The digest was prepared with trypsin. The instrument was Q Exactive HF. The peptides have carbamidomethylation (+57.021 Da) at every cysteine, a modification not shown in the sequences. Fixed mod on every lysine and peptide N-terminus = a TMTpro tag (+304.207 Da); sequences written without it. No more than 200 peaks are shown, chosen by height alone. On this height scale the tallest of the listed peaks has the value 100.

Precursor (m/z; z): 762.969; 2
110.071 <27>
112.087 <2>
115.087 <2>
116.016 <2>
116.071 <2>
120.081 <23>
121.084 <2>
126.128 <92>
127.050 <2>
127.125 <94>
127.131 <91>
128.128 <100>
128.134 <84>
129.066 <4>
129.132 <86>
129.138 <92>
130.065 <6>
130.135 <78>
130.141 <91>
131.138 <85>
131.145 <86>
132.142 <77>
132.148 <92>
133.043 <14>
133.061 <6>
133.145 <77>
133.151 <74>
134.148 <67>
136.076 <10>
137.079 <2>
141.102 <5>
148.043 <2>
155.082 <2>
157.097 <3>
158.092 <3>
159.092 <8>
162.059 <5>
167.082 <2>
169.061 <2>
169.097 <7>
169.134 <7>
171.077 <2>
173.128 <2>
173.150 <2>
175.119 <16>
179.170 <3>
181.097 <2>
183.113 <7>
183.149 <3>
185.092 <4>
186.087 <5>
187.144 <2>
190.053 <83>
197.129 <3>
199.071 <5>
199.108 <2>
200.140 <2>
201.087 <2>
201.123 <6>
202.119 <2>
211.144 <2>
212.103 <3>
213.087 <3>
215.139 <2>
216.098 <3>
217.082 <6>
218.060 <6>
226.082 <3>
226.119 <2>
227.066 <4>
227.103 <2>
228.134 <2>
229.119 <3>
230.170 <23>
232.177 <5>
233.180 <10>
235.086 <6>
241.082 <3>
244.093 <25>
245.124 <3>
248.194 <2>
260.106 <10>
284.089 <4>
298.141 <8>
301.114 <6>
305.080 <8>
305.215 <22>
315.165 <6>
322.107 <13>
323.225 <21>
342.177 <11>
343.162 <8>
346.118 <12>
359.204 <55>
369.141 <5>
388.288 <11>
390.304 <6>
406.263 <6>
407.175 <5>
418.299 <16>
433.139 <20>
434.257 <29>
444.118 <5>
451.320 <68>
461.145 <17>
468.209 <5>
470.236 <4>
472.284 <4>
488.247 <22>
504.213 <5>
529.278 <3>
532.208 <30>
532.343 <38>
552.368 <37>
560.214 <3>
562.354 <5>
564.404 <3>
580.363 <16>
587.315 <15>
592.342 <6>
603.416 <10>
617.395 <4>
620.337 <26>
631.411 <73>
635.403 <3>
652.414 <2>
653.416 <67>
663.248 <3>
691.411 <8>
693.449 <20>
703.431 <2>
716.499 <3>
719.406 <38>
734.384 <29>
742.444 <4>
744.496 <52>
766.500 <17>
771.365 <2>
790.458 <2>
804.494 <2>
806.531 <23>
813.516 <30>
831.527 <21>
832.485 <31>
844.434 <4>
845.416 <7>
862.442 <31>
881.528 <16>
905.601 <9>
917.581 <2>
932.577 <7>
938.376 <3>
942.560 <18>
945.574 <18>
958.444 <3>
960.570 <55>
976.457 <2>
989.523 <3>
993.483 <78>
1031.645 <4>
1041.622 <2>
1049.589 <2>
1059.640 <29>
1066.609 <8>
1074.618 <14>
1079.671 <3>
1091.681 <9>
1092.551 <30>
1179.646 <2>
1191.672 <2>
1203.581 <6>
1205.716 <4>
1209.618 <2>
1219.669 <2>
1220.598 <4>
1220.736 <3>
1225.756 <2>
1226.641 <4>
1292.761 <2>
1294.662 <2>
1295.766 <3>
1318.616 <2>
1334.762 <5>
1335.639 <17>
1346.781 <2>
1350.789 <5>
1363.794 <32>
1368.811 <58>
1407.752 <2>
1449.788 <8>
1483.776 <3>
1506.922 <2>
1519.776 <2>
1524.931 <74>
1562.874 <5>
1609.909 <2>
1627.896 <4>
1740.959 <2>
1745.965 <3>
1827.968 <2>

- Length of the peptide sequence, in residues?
  The peptide is 7 residues long.

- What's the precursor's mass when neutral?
  1523.923 Da, from (m/z − 1.00728) × 2.

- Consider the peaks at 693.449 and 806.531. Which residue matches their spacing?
  It works out to 113.082, which fits leucine or isoleucine (L/I) (residue mass 113.084).

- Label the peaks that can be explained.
  y1 +K	451.320
y2 +E	580.363
y3 +L	693.449
y4 +L	806.531
y5 +V	905.601
y6 +W	1091.681
b1 +E	434.257
b2 +W	620.337
b3 +V	719.406
b4 +L	832.485
b5 +L	945.574
b6 +E	1074.618
y2-H2O	562.354
a1	406.263
a2	592.342
a3	691.411
a4	804.494
a5	917.581
prec	1524.931
immonium W	159.092
whole tag	305.215
tag reporter	126.128
tag reporter	127.125
tag reporter	127.131
tag reporter	128.128
tag reporter	128.134
tag reporter	129.132
tag reporter	129.138
tag reporter	130.135
tag reporter	130.141
tag reporter	131.138
tag reporter	131.145
tag reporter	132.142
tag reporter	132.148
tag reporter	133.145
tag reporter	133.151
tag reporter	134.148

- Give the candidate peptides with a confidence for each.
  EWVLLEK (confidence 99%)